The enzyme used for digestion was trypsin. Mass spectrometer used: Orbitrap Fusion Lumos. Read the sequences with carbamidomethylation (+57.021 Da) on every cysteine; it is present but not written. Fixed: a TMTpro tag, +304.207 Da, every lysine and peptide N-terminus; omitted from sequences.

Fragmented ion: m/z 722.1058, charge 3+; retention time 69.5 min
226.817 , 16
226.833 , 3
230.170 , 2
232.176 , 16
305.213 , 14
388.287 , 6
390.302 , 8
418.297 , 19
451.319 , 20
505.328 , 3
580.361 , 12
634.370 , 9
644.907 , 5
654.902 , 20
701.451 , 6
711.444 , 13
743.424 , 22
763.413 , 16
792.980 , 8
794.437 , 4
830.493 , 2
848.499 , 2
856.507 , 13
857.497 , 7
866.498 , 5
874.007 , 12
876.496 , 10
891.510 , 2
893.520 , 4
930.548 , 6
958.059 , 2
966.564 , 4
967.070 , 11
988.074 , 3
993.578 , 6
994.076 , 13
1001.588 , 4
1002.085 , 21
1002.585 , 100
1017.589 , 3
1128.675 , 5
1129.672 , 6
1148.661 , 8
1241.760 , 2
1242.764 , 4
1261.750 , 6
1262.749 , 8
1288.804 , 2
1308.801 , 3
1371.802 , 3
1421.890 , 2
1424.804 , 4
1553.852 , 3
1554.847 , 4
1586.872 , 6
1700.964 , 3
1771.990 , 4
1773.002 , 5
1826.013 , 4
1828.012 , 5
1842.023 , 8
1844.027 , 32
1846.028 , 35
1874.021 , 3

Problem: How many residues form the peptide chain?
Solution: It contains 10 residues.

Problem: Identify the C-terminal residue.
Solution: K (lysine).

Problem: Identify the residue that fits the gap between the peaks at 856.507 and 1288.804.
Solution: The gap is 432.297, which matches lysine (K) with a TMTpro tag, residue mass 432.302.

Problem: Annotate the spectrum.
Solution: 451.319 (y1 +K), 580.361 (y2 +E), 743.424 (y3 +Y), 856.507 (y4 +I), 1288.804 (y5 +K), 644.907 (y5++), 701.451 (y6++ +I), 830.493 (y8++ +EE), 874.007 (y9++ +S), 418.297 (b1 +I), 505.328 (b2 +S), 634.370 (b3 +E), 763.413 (b4 +E), 876.496 (b5 +I), 1308.801 (b6 +K), 654.902 (b6++), 1421.890 (b7 +I), 711.444 (b7++), 792.980 (b8++ +Y), 857.497 (b9++ +E), 848.499 (b9-H2O++), 390.302 (a1), 305.213 (intact tag)

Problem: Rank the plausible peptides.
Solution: ISEEIKIYEK
Match probability: 99%
Close rivals: none